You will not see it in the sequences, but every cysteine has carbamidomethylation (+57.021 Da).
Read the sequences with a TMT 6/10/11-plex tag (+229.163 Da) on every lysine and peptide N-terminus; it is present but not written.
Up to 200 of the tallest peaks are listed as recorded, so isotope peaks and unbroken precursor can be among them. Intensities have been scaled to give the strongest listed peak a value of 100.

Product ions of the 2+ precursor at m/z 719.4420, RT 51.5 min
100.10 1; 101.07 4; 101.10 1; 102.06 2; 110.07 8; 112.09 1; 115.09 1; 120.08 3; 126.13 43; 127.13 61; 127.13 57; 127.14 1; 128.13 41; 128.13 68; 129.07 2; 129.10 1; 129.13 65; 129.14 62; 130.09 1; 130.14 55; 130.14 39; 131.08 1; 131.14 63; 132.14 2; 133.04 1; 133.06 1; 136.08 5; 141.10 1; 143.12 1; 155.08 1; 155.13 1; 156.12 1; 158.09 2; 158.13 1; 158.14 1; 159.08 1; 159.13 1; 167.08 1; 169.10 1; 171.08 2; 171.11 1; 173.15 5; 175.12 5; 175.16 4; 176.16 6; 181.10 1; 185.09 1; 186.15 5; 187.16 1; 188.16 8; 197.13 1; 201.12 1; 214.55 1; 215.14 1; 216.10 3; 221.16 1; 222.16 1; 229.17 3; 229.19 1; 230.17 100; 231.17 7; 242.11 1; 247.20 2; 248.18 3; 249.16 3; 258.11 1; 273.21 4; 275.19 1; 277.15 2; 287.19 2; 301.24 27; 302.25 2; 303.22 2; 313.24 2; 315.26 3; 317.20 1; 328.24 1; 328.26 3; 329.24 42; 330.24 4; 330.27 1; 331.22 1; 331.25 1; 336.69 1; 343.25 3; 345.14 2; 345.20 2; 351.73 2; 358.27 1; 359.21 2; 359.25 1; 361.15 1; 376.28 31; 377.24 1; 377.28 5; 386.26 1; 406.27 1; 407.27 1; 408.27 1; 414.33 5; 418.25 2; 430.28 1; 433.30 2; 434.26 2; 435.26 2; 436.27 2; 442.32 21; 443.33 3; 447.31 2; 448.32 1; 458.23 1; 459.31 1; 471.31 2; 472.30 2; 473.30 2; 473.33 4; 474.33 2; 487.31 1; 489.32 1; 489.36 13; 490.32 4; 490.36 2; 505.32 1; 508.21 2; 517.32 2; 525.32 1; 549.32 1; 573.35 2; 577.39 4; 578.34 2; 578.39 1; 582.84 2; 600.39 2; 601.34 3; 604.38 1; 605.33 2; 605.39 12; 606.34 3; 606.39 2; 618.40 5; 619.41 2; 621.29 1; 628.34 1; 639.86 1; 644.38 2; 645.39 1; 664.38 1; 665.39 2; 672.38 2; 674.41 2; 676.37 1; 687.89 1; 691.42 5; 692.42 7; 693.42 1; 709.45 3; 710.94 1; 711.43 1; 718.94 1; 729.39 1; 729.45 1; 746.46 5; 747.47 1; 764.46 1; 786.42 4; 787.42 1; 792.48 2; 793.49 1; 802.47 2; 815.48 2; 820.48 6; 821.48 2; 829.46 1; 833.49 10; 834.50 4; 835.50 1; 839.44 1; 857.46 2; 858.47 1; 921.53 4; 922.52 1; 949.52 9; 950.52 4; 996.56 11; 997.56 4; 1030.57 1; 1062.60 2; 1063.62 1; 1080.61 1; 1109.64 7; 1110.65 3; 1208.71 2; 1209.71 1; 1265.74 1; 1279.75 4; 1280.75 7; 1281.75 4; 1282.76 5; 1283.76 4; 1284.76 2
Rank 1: VIYSQELK
Confidence: almost certain, 99%
PTMs: only the fixed ones
Elemental formula: C61[13C]8H114N12[15N]2O18
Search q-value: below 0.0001
Protein: F-box only protein 40 (Fbxo40, P62932)
Protein's organism: Mus musculus
Order not shown by the fragments: none
Explained peaks: [(376.28, "y1"), (489.36, "y2"), (618.40, "y3"), (746.46, "y4"), (833.49, "y5"), (996.56, "y6"), (1109.64, "y7"), (329.24, "b1"), (442.32, "b2"), (605.39, "b3"), (692.42, "b4"), (820.48, "b5"), (949.52, "b6"), (1062.60, "b7"), (358.27, "y1-18"), (359.25, "y1-17"), (600.39, "y3-18"), (815.48, "y5-18"), (674.41, "b4-18"), (802.47, "b5-18"), (301.24, "a1"), (414.33, "a2"), (577.39, "a3"), (792.48, "a5"), (921.53, "a6"), (216.10, "int SQ"), (249.16, "int IY-28"), (258.11, "int QE"), (277.15, "int IY"), (345.14, "int SQE"), (458.23, "int SQEL"), (508.21, "int YSQE"), (101.07, "imm(Q)"), (102.06, "imm(E)"), (136.08, "imm(Y)"), (230.17, "intact tag"), (126.13, "reporter ion"), (127.13, "reporter ion"), (127.13, "reporter ion"), (127.14, "reporter ion"), (128.13, "reporter ion"), (128.13, "reporter ion"), (129.13, "reporter ion"), (129.14, "reporter ion"), (130.14, "reporter ion"), (130.14, "reporter ion"), (131.14, "reporter ion"), (132.14, "reporter ion+i"), (231.17, "intact tag+i"), (302.25, "a1+i"), (330.24, "b1+i"), (377.28, "y1+i"), (443.33, "b2+i"), (490.36, "y2+i"), (578.39, "a3+i"), (606.39, "b3+i"), (619.41, "y3+i"), (693.42, "b4+i"), (747.47, "y4+i"), (793.49, "a5+i"), (821.48, "b5+i"), (834.50, "y5+i"), (835.50, "y5+2i"), (922.52, "a6+i"), (950.52, "b6+i"), (997.56, "y6+i"), (1063.62, "b7+i"), (1110.65, "y7+i")]

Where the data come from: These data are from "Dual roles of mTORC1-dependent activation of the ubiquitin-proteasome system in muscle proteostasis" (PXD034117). The origin of the sample is Mus musculus. Sample conditions: material: skeletal muscle. Proteolytic enzyme: trypsin. Spectra were acquired on Q Exactive HF.